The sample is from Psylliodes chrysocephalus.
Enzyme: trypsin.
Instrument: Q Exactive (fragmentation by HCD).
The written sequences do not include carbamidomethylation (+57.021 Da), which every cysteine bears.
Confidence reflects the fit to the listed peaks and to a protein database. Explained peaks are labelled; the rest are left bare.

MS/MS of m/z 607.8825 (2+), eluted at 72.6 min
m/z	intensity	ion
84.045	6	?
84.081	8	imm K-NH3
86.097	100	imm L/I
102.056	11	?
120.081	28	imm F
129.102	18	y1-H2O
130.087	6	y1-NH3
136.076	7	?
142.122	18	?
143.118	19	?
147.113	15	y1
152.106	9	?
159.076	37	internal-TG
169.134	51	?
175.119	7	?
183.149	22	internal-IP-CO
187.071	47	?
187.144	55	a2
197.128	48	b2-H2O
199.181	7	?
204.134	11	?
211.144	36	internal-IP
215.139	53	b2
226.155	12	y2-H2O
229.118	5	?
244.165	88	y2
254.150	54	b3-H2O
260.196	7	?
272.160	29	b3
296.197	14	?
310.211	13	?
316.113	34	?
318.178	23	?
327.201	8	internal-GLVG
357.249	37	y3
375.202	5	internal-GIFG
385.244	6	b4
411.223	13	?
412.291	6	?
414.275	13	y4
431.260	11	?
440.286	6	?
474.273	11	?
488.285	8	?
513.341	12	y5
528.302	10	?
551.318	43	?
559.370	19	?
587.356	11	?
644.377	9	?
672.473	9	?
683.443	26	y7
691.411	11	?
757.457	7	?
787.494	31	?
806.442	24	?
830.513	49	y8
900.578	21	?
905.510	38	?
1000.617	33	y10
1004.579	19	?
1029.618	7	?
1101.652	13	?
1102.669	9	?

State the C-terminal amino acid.
Lysine, symbol K.

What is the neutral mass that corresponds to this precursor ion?
1213.750 Da, the result of (m/z minus 1.00728) times 2.

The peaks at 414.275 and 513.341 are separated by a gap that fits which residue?
Observed difference: 99.066. Matching residue: valine (V). Residue mass: 99.068.

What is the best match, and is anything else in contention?
LTGIFGLVGIPK
Est. probability: 90%
Probably co-isolated: DAEIDLSLVIK/2 at m/z 608.34, with 187.07: b2 | 260.20: y2 | 316.11: b3 | 787.49: y7 | 900.58: y8 | 1029.62: y9